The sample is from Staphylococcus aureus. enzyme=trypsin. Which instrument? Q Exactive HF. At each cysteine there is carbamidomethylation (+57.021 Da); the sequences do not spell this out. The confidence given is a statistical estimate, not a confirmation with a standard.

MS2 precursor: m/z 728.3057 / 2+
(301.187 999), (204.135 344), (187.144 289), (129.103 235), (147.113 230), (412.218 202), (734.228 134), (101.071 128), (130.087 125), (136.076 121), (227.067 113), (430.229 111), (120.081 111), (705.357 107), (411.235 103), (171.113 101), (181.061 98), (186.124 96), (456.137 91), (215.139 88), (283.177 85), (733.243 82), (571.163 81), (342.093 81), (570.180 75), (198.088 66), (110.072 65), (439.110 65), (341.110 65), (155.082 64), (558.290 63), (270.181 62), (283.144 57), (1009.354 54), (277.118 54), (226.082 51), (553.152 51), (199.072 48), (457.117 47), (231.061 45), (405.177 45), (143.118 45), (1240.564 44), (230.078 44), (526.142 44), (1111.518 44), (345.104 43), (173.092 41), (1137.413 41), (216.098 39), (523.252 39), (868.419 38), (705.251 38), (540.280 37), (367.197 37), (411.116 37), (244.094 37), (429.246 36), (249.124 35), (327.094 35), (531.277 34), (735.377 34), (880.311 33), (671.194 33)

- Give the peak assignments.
  y1 +K = 147.113, y2 +G = 204.135, y3 +P = 301.187, y4 +Q = 429.246, y5 +E = 558.290, y6 +F = 705.357, y7 +Y = 868.419, b2 +QD = 244.094, y1-18 = 129.103, y1-17 = 130.087, y2-18 = 186.124, y3-18 = 283.177, y4-18 = 411.235, y4-17 = 412.218, y5-18 = 540.280, b2-18 = 226.082, b2-17 = 227.067, b3-18 = 341.110, b3-17 = 342.093, b4-18 = 456.137, b4-17 = 457.117, b5-18 = 570.180, b5-17 = 571.163, b6-18 = 733.243, b6-17 = 734.228, b7-18 = 880.311, b8-18 = 1009.354, b9-18 = 1137.413, a1 = 101.071, a2 = 216.098, int. PG = 155.082, int. DN = 230.078, int. DD = 231.061, int. FE-28 = 249.124, int. FE = 277.118, int. DDN = 345.104, int. FEQ = 405.177, F immonium = 120.081, Y immonium = 136.076

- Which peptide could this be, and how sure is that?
  QDDDNYFEQPGK
Confidence in the match: very high, 99%